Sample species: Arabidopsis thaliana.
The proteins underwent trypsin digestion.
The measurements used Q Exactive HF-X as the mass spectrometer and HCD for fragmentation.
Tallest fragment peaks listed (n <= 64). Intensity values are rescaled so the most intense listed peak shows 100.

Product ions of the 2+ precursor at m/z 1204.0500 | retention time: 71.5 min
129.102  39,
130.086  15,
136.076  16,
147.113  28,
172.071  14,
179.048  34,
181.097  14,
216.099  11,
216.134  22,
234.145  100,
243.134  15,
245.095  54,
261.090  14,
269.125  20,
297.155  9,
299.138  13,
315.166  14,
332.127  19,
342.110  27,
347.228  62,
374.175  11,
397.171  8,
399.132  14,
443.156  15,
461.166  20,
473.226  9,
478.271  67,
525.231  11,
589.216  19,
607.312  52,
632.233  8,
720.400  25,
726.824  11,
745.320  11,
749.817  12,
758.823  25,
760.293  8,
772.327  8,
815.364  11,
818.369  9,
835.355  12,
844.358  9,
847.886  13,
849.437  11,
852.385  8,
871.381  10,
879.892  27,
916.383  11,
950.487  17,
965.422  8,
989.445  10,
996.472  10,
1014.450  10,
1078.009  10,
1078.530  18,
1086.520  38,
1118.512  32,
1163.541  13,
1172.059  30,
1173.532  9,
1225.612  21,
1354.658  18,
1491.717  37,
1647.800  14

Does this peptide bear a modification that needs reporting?
The answer is yes: oxidation on M4.

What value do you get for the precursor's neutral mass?
Take the m/z, subtract 1.00728, multiply what remains by 2, and you get 2406.085 Da.

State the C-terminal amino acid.
Lysine, K.

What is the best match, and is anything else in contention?
GNPM[+15.9949]SEQGVHEFQTEIEMLSK [very high, 99%]

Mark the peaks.
  147.113 y1 +K
  234.145 y2 +S
  347.228 y3 +L
  478.271 y4 +M
  607.312 y5 +E
  720.400 y6 +I
  849.437 y7 +E
  950.487 y8 +T
  1225.612 y10 +FQ
  1354.658 y11 +E
  1491.717 y12 +H
  1647.800 y14 +GV
  996.472 y17^2 +SEQ
  1118.512 y19^2 +PM[+15.9949]
  172.071 b2 +GN
  269.125 b3 +P
  632.233 b6 +M[+15.9949]SE
  760.293 b7 +Q
  916.383 b9 +GV
  844.358 b15^2
  965.422 b17^2 +IE
  129.102 y1-H2O
  130.086 y1-NH3
  216.134 y2-H2O
  1086.520 y19-CH4SO^2
  399.132 b4-NH3
  852.385 b9-CH4SO
  989.445 b10-CH4SO
  835.355 b15-H2O^2
  243.134 internal-EI
  245.095 internal-PM[+15.9949]
  261.090 internal-EM
  332.127 internal-PM[+15.9949]S
  374.175 internal-IEM
  473.226 internal-TEIE

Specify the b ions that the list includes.
b2, b3, b6, b7, b9, b15 and b17.